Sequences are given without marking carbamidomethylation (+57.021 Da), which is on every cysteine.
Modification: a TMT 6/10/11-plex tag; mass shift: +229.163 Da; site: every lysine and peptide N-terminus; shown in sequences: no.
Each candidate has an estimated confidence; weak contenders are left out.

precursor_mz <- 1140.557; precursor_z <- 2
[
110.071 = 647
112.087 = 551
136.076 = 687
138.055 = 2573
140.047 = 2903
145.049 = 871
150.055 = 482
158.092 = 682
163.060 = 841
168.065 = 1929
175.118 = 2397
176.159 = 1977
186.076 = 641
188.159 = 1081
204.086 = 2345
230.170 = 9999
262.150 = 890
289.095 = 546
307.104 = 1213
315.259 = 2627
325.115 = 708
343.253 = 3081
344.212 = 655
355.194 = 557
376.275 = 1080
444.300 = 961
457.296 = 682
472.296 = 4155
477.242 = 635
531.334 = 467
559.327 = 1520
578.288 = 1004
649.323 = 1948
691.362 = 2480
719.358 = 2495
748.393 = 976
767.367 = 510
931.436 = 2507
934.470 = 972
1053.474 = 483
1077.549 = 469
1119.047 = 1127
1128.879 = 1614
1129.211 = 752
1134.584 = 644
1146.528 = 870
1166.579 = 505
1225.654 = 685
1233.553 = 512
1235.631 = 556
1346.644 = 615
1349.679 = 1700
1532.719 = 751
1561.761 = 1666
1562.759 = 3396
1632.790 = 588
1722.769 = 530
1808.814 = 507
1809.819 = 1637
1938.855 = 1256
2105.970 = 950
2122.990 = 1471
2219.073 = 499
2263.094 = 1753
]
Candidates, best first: {"LESCPDNTSLWVATTNSR": "secure"}
Theoretical neutral mass: 2279.1055 Da | Explained intensity: 54% | Backbone bonds with an ion: 15 of 17 | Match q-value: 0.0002 | Source protein: WD repeat-containing protein 48 homolog (NEMVEDRAFT_v1g185249, A7S3I9) | Organism: Nematostella vectensis | Order taken from the database: P5-D6, T15-N16
Marked peaks: cleaved tag (230.170), b(2) (472.296), b(1) (343.253), a(1) (315.259), b(6) (931.436), b(4) (719.358), a(4) (691.362), y(1) (175.118), y(6) (649.323), y(12) (1349.679), y(14) (1561.761), b(3) (559.327), y(5) (578.288), y(7) (748.393), y(8) (934.470), a(2) (444.300), y(2) (262.150), b(8) (1146.528), b(11) (1532.719), y(1)-NH3 (158.092), y(10) (1134.584), y(4) (477.242), b(10) (1346.644), y(11) (1235.631), R-NH3 immonium (112.087), b(9) (1233.553), y(16) (1808.814), a(3) (531.334)

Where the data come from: organism=Nematostella vectensis. Recorded for this sample: material: decellularized mesoglea (extracellular matrix). Peptides were generated by digestion with trypsin. Mass spectrometer used: Q Exactive.